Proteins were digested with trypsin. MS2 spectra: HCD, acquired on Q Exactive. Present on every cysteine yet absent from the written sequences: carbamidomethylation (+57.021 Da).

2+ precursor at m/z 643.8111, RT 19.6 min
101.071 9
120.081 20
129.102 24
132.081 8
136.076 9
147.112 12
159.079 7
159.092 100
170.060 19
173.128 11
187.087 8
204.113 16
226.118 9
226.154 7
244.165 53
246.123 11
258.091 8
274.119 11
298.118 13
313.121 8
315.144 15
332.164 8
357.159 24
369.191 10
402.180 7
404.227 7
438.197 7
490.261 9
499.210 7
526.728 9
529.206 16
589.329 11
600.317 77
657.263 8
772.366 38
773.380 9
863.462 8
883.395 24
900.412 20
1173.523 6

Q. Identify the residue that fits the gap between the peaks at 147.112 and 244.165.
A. Spacing 97.053 -> proline (P), residue mass 97.053.

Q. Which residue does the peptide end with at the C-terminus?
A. Lysine (K).

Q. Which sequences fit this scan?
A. ISWQGDPCVPK - near certain, 99%

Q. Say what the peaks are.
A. [(159.092, "imm W"), (600.317, "y5"), (244.165, "y2"), (772.366, "y7"), (883.395, "y8-NH3"), (357.159, "internal PCV"), (129.102, "y1-H2O"), (315.144, "internal WQ"), (147.112, "y1"), (246.123, "internal SW-CO"), (274.119, "internal SW"), (173.128, "a2"), (369.191, "b3-H2O"), (101.071, "imm Q"), (258.091, "internal PC"), (226.154, "y2-H2O"), (1173.523, "y10")]

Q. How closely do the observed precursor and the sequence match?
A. Theoretical m/z 643.8135; mass error -3.8 ppm.